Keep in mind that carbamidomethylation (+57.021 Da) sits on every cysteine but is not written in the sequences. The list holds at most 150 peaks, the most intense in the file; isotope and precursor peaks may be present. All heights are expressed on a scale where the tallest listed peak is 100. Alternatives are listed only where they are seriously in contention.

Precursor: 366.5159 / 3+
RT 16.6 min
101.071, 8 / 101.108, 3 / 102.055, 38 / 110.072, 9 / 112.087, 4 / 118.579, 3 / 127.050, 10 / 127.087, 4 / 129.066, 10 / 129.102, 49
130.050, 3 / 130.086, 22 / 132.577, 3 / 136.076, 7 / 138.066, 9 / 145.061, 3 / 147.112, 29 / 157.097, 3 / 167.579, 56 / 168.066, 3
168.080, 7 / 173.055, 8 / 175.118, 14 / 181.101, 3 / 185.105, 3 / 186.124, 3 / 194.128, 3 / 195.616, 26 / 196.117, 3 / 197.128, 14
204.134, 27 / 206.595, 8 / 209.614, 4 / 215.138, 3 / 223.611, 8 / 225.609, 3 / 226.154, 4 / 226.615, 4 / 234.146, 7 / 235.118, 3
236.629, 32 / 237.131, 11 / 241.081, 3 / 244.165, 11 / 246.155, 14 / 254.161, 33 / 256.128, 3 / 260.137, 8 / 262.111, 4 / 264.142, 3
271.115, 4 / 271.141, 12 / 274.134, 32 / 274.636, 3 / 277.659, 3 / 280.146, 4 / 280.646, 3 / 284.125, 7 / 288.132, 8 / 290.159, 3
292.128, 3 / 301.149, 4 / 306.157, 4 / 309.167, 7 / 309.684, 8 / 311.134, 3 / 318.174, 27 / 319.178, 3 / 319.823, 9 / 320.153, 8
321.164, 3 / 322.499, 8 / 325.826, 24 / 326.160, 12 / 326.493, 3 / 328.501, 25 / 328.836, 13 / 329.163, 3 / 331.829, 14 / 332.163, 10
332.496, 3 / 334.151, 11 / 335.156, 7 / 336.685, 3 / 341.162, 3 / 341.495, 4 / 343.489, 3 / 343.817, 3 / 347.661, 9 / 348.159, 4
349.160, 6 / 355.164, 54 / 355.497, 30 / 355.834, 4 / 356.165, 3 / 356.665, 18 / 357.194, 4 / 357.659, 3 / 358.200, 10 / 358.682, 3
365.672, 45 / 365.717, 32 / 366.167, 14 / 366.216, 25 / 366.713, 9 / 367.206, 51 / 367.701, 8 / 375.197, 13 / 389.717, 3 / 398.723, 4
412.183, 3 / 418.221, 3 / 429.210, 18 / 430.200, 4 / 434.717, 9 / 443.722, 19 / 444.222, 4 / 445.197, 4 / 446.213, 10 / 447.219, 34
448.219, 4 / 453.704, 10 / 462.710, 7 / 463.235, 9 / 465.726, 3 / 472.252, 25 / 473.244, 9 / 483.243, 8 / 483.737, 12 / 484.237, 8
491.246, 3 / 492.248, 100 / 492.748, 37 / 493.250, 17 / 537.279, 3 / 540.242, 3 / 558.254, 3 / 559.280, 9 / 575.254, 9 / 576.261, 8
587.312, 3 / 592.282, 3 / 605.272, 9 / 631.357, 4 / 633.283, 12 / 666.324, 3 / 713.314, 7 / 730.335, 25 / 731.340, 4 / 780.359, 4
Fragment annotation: y1 (147.11) | y2 (204.13) | y3 (318.17) | y4 (447.22) | y6 (633.28) | y7 (730.34) | y8++ (443.72) | y9++ (492.25) | y9+++ (328.50) | b7 (780.36) | y1-H2O (129.10) | y1-NH3 (130.09) | y2-H2O (186.12) | y3-NH3 (301.15) | y4-H2O (429.21) | y5-H2O (558.25) | y7-NH3 (713.31) | y7-H2O++ (356.67) | y8-H2O++ (434.72) | y9-H2O++ (483.24) | y9-NH3++ (483.74) | PGE internal (284.13) | PRPGE internal (537.28) | PRPGEE internal (666.32) | immonium K (101.11) | immonium E (102.06) | immonium R-NH3 (112.09) | y3 iso1 (319.18) | y9+++ iso1 (328.84) | y8++ iso1 (444.22) | y4 iso1 (448.22) | y9-NH3++ iso1 (484.24) | y9++ iso1 (492.75) | y9++ iso2 (493.25) | y7 iso1 (731.34)
Suggested sequence: NPRPGEENGK
Match confidence: 99%
Mods: none
Calculated mass: 1096.5261 Da
Backbone bonds with an ion: 8 of 9
Protein: Guanylate kinase (GUK1, Q16774)
Species: Homo sapiens
Residues whose order the peaks leave open: G5-E6

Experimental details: This sample is of Homo sapiens origin. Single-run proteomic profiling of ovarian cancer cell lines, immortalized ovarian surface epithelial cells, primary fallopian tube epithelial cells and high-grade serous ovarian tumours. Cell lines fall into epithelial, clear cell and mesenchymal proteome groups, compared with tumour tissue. Experimental condition: material: primary fallopian tube epithelial cells. enzyme=trypsin. Fragmentation method: HCD.